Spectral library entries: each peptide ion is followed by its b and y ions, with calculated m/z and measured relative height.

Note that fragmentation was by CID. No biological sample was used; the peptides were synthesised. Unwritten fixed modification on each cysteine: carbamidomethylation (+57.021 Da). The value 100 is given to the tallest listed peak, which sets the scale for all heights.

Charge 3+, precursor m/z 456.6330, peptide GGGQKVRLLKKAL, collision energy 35
#1 132.102=4 (y1)
#2 172.072=4 (b3)
#3 203.139=13 (y2)
#4 300.130=6 (b4)
#5 331.234=9 (y3)
#6 342.201=19 (b7^2+)
#7 343.252=6 (y6^2+)
#8 398.743=30 (b8^2+)
#9 421.303=19 (y7^2+)
#10 428.225=12 (b5)
#11 470.837=19 (y8^2+)
#12 519.333=51 (b10^2+)
#13 527.294=15 (b6)
#14 534.884=25 (y9^2+)
#15 572.413=7 (y5)
#16 583.380=54 (b11^2+)
#17 598.914=10 (y10^2+)
#18 618.899=79 (b12^2+)
#19 627.424=100 (y11^2+)
#20 655.935=3 (y12^2+)
#21 683.395=1 (b7)
#22 685.497=6 (y6)
#23 796.479=3 (b8)
#24 909.563=12 (b9)
#25 1037.658=7 (b10)

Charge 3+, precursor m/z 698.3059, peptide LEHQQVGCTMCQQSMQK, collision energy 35
#1 243.134=2 (b2)
#2 275.171=9 (y2)
#3 311.155=3 (y5^2+)
#4 368.193=4 (b6^2+)
#5 375.184=2 (y6^2+)
#6 380.193=4 (b3)
#7 396.704=4 (b7^2+)
#8 406.212=13 (y3)
#9 455.199=21 (y7^2+)
#10 476.719=7 (b8^2+)
#11 493.244=48 (y4)
#12 508.251=5 (b4)
#13 520.720=17 (y8^2+)
#14 527.243=19 (b9^2+)
#15 571.244=14 (y9^2+)
#16 592.763=32 (b10^2+)
#17 621.302=26 (y5)
#18 636.310=13 (b5)
#19 651.259=9 (y10^2+)
#20 672.778=21 (b11^2+)
#21 679.770=100 (y11^2+)
#22 729.304=12 (y12^2+)
#23 735.378=34 (b6)
#24 736.808=25 (b12^2+)
#25 749.361=31 (y6)
#26 792.400=28 (b7)
#27 793.333=13 (y13^2+)
#28 800.837=48 (b13^2+)
#29 844.353=22 (b14^2+)
#30 857.362=4 (y14^2+)
#31 909.392=81 (y7)
#32 925.892=3 (y15^2+)
#33 952.431=9 (b8)
#34 973.902=54 (b16^2+)
#35 990.413=2 (y16^2+)
#36 1040.432=18 (y8)
#37 1053.478=11 (b9)
#38 1141.480=9 (y9)
#39 1184.519=16 (b10)

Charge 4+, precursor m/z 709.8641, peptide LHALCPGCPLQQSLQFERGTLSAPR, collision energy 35
#1 298.155=1 (b5^2+)
#2 322.187=1 (b3)
#3 343.209=2 (y3)
#4 375.192=4 (b7^2+)
#5 429.251=2 (y8^2+)
#6 430.241=5 (y4)
#7 435.271=2 (b4)
#8 455.207=25 (b8^2+)
#9 493.773=1 (y9^2+)
#10 503.733=4 (b9^2+)
#11 530.618=2 (y14^3+)
#12 543.325=3 (y5)
#13 560.276=11 (b10^2+)
#14 567.307=11 (y10^2+)
#15 573.304=4 (y15^3+)
#16 595.302=18 (b5)
#17 610.999=2 (y16^3+)
#18 624.305=15 (b11^2+)
#19 631.336=11 (y11^2+)
#20 643.350=77 (y17^3+)
#21 644.373=39 (y6)
#22 687.878=9 (y12^2+)
#23 688.334=20 (b12^2+)
#24 692.355=12 (b6)
#25 696.693=12 (y18^3+)
#26 701.394=21 (y7)
#27 731.394=23 (y13^2+)
#28 748.051=27 (y20^3+)
#29 749.376=14 (b7)
#30 765.377=6 (b20^3+)
#31 788.392=4 (b14^2+)
#32 795.423=36 (y14^2+)
#33 801.395=3 (y21^3+)
#34 803.072=2 (b21^3+)
#35 832.083=2 (b22^3+)
#36 852.421=4 (b15^2+)
#37 855.762=2 (b23^3+)
#38 857.495=3 (y8)
#39 859.453=39 (y15^2+)
#40 862.769=4 (y23^3+)
#41 888.112=2 (b24^3+)
#42 908.455=3 (y24^3+)
#43 909.407=26 (b8)
#44 915.995=3 (y16^2+)
#45 925.956=5 (b16^2+)
#46 964.521=100 (y17^2+)
#47 986.538=2 (y9)
#48 990.477=4 (b17^2+)
#49 1044.536=3 (y18^2+)
#50 1073.047=2 (y19^2+)
#51 1119.544=2 (b10)
#52 1121.573=2 (y20^2+)
#53 1147.562=2 (b20^2+)
#54 1247.602=1 (b11)